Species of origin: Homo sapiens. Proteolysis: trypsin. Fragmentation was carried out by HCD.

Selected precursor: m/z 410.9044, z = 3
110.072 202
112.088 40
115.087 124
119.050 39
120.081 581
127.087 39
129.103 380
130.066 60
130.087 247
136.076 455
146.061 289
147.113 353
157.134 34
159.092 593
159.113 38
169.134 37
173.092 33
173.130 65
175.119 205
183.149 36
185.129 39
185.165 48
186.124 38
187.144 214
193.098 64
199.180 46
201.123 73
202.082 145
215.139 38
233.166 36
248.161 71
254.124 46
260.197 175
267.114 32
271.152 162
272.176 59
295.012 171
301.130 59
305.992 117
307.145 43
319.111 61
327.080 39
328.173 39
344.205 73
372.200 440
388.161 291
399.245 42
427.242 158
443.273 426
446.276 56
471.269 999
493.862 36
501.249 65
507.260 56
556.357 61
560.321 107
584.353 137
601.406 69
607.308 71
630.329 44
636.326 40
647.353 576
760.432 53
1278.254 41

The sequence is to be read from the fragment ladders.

Taking the precursor at m/z 410.9044 with its charge of 3+, we get a neutral mass of 1229.691 Da.

y ladder, starting at 19.018 for water plus a proton, read from the C-terminus:
y1 147.113: +128.095 = K
y2 260.197: +113.084 = L/I
y3 446.276: +186.079 = W
y4 560.321: +114.045 = N
y5 647.353: +87.032 = S
y6 760.432: +113.079 = L/I
From the last y ion up to MH+: 470.27 = residues left unassigned

b ladder, read from the N-terminal end, beginning with a proton (1.007):
b2 271.152: +270.145 = a gap that fits N + R (order open)
b3 372.200: +101.048 = T
b4 471.269: +99.069 = V
b5 584.353: +113.084 = L/I

What the steps support is (270.145 Da)TVLSNWLK; they leave the rest open. L = Leu or Ile.

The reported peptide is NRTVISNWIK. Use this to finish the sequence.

Gap 270.145 -> NR (270.144)
Total: 1229.688 Da calculated, 1229.691 Da from the precursor.

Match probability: 0.99
Peak assignments:
112.088  imm R-NH3
129.103  y1-H2O
130.087  y1-NH3
147.113  y1
159.092  imm W
173.130  internal-TV-CO
201.123  internal-TV
202.082  internal-SN
254.124  b2-NH3
260.197  y2
271.152  b2
301.130  internal-NW
344.205  a3
372.200  b3
388.161  internal-SNW
443.273  a4
446.276  y3
471.269  b4
501.249  internal-ISNW
556.357  a5
560.321  y4
584.353  b5
630.329  y5-NH3
647.353  y5
760.432  y6